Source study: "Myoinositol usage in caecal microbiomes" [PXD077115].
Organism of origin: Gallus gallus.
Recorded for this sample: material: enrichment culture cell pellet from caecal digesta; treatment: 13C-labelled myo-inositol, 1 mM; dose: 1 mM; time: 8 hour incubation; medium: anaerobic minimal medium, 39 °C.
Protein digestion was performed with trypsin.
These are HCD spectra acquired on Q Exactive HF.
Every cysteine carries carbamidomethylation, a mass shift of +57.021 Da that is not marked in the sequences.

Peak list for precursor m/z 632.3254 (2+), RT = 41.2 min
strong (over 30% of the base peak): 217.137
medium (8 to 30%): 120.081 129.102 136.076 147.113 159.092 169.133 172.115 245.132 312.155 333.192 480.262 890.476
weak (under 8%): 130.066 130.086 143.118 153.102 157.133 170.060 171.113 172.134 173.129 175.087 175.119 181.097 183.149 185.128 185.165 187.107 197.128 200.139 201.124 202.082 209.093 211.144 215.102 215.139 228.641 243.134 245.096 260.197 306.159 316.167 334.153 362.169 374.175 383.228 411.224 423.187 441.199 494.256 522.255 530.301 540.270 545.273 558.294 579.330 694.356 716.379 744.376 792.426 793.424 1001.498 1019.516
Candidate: MIEPVDVFWK (confidence 0.99)
PTMs: none
Chemical formula: C61H90N12O15S
Monoisotopic mass: 1262.6369 Da
Precursor mass error: -0.5 ppm
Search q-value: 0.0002
From protein: Methanethiol oxidase (LOC425662, A0A8V1AEM5)
Position in protein: 132-141
Protein's organism: Gallus gallus
Neutral mass: 1262.636 Da
Peak labels:
imm(F): 120.081
y1-H2O: 129.102
y1-NH3: 130.086
y1: 147.113
imm(W): 159.092
internal PV-CO: 169.133
internal VD-CO: 187.107
internal PV: 197.128
internal VD: 215.102
internal IE-CO: 215.139
a2: 217.137
internal IE: 243.134
b2: 245.132
internal FW-CO: 306.159
internal PVD: 312.155
y2-NH3: 316.167
y2: 333.192
internal FW: 334.153
internal DVF: 362.169
b3: 374.175
internal PVDV: 411.224
internal EPVD: 441.199
y3: 480.262
y9-NH3++: 558.294
y4: 579.330
y5: 694.356
internal PVDVFW: 744.376
y6: 793.424
y7: 890.476
y8: 1019.516